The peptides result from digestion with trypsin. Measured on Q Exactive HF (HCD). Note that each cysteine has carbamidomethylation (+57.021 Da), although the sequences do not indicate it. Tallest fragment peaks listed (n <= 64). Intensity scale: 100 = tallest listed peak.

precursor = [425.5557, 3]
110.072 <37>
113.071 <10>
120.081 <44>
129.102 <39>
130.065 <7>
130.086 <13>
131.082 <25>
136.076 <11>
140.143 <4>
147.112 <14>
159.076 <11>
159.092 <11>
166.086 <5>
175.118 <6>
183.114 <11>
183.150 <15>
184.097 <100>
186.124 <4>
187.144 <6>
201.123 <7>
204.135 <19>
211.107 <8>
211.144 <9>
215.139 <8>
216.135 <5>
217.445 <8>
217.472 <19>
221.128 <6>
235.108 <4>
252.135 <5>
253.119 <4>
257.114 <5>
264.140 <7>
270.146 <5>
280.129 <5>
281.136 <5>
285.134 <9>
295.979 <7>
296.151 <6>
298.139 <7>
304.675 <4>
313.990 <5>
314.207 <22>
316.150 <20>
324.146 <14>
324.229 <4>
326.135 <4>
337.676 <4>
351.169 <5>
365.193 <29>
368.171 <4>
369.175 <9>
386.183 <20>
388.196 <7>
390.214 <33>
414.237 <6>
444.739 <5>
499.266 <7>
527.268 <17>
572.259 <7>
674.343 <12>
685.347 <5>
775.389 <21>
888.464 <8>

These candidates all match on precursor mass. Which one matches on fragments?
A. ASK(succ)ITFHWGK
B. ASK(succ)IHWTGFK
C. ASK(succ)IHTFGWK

The answer is A. b and y ion matches: 12 for A, 6 for B and 7 for C.

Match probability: 0.99
Fragment ions:
y1: 147.11
y2: 204.14
y3: 390.21
y4: 527.27
y4++: 264.14
y5: 674.34
y5++: 337.68
y6: 775.39
y6++: 388.20
y7: 888.46
y7++: 444.74
b2: 159.08
y1-H2O: 129.10
y1-NH3: 130.09
y2-H2O: 186.12
b3-H2O: 369.18
a2: 131.08
internal TFH-H2O: 368.17
internal TFH: 386.18
internal ITFH: 499.27
internal TFHW: 572.26
H immonium: 110.07
F immonium: 120.08
W immonium: 159.09